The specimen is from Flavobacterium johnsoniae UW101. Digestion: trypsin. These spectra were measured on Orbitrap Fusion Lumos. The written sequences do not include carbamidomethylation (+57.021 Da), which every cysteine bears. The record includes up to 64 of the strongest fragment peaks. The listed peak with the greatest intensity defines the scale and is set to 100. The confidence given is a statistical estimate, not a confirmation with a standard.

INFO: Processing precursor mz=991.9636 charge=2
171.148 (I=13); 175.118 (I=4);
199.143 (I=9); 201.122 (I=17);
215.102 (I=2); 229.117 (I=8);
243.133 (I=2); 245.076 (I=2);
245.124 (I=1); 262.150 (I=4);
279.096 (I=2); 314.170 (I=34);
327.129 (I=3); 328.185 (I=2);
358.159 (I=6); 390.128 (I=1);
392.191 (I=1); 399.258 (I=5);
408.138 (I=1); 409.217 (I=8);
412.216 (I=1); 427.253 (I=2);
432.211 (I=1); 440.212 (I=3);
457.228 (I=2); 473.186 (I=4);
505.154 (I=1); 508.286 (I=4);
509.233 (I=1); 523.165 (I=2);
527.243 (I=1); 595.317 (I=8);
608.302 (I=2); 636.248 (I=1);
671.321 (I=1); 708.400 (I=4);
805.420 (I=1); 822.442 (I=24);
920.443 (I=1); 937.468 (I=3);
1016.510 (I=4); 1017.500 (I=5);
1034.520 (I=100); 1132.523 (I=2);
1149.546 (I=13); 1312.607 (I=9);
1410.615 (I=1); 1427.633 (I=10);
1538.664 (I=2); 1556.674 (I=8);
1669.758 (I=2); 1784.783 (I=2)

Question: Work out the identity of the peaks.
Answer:
171.148  a2
175.118  y1
199.143  b2
201.122  internal LS
215.102  internal VD
229.117  internal DI
243.133  internal IE
245.076  internal ED
245.124  y2-NH3
262.150  y2
279.096  internal DY
314.170  b3
327.129  internal PDN
328.185  internal VDI
358.159  internal DIE
390.128  internal EDY-H2O
392.191  y3-NH3
399.258  a4
408.138  internal EDY
409.217  y3
427.253  b4
440.212  internal PDNL
457.228  internal VDIE
473.186  internal DIED
508.286  y4
523.165  internal EDYD
527.243  internal PDNLS
595.317  y5
671.321  b6
708.400  y6
805.420  y7-NH3
822.442  y7
920.443  y8-NH3
937.468  y8
1016.510  y9-H2O
1017.500  y9-NH3
1034.520  y9
1132.523  y10-NH3
1149.546  y10
1312.607  y11
1410.615  y12-NH3
1427.633  y12
1538.664  y13-H2O
1556.674  y13
1669.758  y14
1784.783  y15

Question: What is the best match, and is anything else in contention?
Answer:
#1 VVDIEDYDPDNLSVFSR (prob. 0.99)

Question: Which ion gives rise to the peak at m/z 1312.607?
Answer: The m/z 1312.607 peak is y11, meaning the last 11 residues (YDPDNLSVFSR), charge 1+.

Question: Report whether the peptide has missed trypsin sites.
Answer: Count: 0.

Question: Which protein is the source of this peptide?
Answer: Nicotinate-nucleotide adenylyltransferase (Fjoh_2441, A5FH54), residues 427 to 443.